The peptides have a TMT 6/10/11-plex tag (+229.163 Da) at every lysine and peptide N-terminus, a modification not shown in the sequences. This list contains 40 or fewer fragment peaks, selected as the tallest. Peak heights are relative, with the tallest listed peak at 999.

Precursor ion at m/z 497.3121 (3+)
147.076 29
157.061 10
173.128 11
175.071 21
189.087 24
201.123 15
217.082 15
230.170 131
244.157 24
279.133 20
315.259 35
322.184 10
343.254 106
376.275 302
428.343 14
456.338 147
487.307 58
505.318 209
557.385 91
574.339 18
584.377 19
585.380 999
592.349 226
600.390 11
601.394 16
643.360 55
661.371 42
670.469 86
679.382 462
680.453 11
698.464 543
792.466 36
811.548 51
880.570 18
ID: LLEIISSEK [secure, 99%]
PTMs: only the fixed ones
Precursor error: -1.6 ppm
Bonds covered: 8 of 8
From protein: Karst, isoform E (kst, A8JNJ6)
Observed mass: 1488.914 Da
Order taken from the database: none
Annotated peaks:
- internal SS-CO, 147.076
- internal SS-H2O, 157.061
- internal IS-CO, 173.128
- internal SS, 175.071
- internal SE-CO, 189.087
- internal IS, 201.123
- internal SE, 217.082
- whole tag, 230.170
- y2-H2O^2, 244.157
- a1, 315.259
- b1, 343.254
- y1, 376.275
- a2, 428.343
- b2, 456.338
- y2-H2O, 487.307
- y2, 505.318
- a3, 557.385
- y8^2, 574.339
- b3, 585.380
- y3, 592.349
- y4-H2O, 661.371
- a4, 670.469
- y4, 679.382
- b4-H2O, 680.453
- b4, 698.464
- y5, 792.466
- b5, 811.548
- b6-H2O, 880.570

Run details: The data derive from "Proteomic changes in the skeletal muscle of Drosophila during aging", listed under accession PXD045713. The sample was sourced from Drosophila melanogaster. Recorded for this sample: run type: fraction series; strain: w1118; material: thorax (skeletal muscle), male; mixed conditions: age 1 week and 8 weeks; fraction: 6. Enzyme: trypsin. MS2 spectra: HCD, acquired on Orbitrap Fusion.